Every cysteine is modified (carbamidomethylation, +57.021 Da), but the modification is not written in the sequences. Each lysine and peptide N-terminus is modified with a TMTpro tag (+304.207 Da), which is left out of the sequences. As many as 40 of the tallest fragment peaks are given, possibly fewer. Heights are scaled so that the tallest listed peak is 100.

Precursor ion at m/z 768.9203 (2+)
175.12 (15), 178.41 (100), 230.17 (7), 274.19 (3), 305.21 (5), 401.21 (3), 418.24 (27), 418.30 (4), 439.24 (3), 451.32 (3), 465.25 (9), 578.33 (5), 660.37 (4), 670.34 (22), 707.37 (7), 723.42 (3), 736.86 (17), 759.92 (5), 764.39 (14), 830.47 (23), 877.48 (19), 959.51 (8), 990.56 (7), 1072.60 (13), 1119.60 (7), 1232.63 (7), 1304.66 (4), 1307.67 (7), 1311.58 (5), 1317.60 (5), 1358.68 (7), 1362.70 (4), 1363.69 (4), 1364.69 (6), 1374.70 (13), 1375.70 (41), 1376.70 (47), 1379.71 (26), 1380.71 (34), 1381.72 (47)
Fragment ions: 175.12 = y_1, 274.19 = y_2, 418.24 = y_4, 660.37 = y_6, 830.47 = y_8, 959.51 = y_9, 1072.60 = y_10, 465.25 = b_1, 578.33 = b_2, 707.37 = b_3, 764.39 = b_4, 877.48 = b_5, 990.56 = b_6, 1119.60 = b_7, 401.21 = y_4-NH3, 759.92 = precursor-H2O^2, 305.21 = cleaved tag
Candidate: CLEGILEGSVR (almost certain)
Theoretical neutral mass: 1535.8302 Da | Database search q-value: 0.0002 | Species: Homo sapiens | Stretches of unproven order: G8-S9

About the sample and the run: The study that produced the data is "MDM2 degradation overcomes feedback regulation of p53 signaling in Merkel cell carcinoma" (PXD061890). The specimen is from Homo sapiens. Protein digestion was performed with trypsin. Data were collected with HCD fragmentation on Orbitrap Fusion Lumos.